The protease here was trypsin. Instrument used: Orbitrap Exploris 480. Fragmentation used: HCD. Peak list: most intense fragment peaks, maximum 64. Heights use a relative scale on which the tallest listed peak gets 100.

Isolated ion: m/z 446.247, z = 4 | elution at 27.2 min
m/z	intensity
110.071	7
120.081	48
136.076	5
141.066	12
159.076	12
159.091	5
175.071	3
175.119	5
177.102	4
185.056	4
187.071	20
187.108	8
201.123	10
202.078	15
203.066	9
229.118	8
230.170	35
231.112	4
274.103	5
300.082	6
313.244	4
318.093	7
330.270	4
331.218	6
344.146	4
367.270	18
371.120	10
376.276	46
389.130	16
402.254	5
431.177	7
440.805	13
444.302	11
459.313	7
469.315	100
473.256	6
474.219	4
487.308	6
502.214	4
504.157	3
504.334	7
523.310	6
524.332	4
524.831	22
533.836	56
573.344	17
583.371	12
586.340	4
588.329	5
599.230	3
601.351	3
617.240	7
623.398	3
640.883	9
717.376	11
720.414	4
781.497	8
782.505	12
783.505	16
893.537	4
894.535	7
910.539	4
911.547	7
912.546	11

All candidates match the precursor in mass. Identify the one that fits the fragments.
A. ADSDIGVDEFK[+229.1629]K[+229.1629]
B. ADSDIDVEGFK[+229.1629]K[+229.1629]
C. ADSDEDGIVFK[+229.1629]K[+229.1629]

Candidate B. b and y ion matches: 8 for A, 12 for B and 6 for C.

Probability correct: 99%
Peak labels: y1 376.276, y2²⁺ 367.270, y3²⁺ 440.805, y4²⁺ 469.315, y5²⁺ 533.836, y6²⁺ 583.371, y7²⁺ 640.883, b2 187.071, b3 274.103, b4 389.130, b5 502.214, b6 617.240, y5-H2O²⁺ 524.831, b4-H2O 371.120, b6-H2O 599.230, a2 159.076, a5 474.219, int DS-CO 175.071, int DS-H2O 185.056, int DI-CO 201.123, int DS 203.066, int DI 229.118, int DSD-H2O 300.082, int DSD 318.093, int DID 344.146, int DSDI 431.177, immonium F 120.081, tag ion 230.170